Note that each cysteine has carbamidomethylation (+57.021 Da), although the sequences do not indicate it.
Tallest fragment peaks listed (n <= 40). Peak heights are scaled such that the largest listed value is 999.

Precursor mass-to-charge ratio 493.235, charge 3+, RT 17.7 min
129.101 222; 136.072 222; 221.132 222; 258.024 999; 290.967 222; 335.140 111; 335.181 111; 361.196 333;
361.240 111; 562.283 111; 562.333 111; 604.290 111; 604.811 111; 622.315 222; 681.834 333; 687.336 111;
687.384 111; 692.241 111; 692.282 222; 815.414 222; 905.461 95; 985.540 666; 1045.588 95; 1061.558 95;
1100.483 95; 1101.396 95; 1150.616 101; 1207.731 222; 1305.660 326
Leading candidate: DGASDKLVDTDWR
Estimated confidence: 0.90
Modified residues: none; Theoretical neutral mass: 1476.6845 Da; Bond coverage: 4 of 12
Explained peaks: {"361.196": "y2", "681.834": "y12^2", "687.336": "b7", "1100.483": "b11-NH3", "1305.660": "y11"}

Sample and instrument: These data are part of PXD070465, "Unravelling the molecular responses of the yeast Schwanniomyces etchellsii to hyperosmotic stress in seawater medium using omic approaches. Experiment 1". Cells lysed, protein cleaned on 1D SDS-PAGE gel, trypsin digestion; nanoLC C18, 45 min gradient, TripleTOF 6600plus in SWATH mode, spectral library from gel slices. The sample: organism: Schwanniomyces etchellsii; strain: CECT 11406; material: yeast cells. Enzymatic digestion was performed using trypsin. Run on TripleTOF 6600+.